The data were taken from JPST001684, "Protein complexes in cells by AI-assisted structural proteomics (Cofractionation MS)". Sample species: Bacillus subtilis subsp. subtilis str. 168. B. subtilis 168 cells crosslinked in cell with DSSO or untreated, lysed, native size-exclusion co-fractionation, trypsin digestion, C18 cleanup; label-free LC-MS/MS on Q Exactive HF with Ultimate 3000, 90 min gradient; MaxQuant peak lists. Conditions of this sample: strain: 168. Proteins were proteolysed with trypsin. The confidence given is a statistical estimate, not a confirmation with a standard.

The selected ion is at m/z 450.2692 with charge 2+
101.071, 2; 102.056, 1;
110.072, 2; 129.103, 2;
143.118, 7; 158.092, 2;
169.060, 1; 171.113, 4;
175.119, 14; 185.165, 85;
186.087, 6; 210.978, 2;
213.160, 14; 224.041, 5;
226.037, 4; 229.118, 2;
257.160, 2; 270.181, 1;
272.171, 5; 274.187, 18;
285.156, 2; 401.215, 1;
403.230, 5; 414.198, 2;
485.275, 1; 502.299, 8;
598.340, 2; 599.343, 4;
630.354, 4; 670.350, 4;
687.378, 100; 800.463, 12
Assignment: VIGQVEVR (99%)
Modifications: none; Elemental formula: C39H70N12O12; Monoisotopic mass: 898.5236 Da; Cleavages seen: 7 of 7; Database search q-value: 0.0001; Protein: Translation initiation factor IF-2 (infB, P17889); Observed mass: 898.524 Da; Order taken from the database: none
What each peak is: {"101.071": "imm. Q", "102.056": "imm. E", "143.118": "internal IG-CO", "158.092": "y1-NH3", "171.113": "internal IG", "175.119": "y1", "185.165": "a2", "186.087": "internal GQ", "213.160": "b2", "229.118": "internal VE", "257.160": "y2-NH3", "270.181": "b3", "274.187": "y2", "285.156": "internal GQV", "403.230": "y3", "414.198": "internal GQVE", "485.275": "y4-NH3", "502.299": "y4", "630.354": "y5", "670.350": "y6-NH3", "687.378": "y6", "800.463": "y7"}